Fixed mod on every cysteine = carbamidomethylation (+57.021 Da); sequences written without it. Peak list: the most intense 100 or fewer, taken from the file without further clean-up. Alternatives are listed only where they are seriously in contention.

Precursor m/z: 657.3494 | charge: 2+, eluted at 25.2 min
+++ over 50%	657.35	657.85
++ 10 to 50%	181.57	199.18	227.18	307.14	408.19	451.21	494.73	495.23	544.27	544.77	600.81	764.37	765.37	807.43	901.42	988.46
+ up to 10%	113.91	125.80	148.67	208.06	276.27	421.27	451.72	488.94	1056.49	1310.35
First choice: LLVSHGAEVTCK
Certainty: 0.99
Chemical formula: C56H96N16O18S; Theoretical neutral mass: 1312.6809 Da; Share of listed intensity explained: 84%; Bonds covered: 8 of 11; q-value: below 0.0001; Protein match: Serine/threonine-protein phosphatase 6 regulatory ankyrin repeat subunit A (ANKRD28, O15084); Protein positions: 191-202; Taxon: Homo sapiens
Identified fragments:
mz,ion
307.14,y2
408.19,y3
764.37,y7
901.42,y8
451.21,y8^2
988.46,y9
494.73,y9^2
544.27,y10^2
600.81,y11^2
227.18,b2
807.43,b8
199.18,a2
657.35,precursor^2
495.23,y9^2 isotope
544.77,y10^2 isotope
657.85,precursor^2 isotope
765.37,y7 isotope

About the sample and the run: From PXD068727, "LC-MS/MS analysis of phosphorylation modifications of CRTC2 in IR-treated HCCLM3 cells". Organism(s): Homo sapiens. Proteolytic enzyme: trypsin. Acquisition: HCD on Orbitrap Eclipse.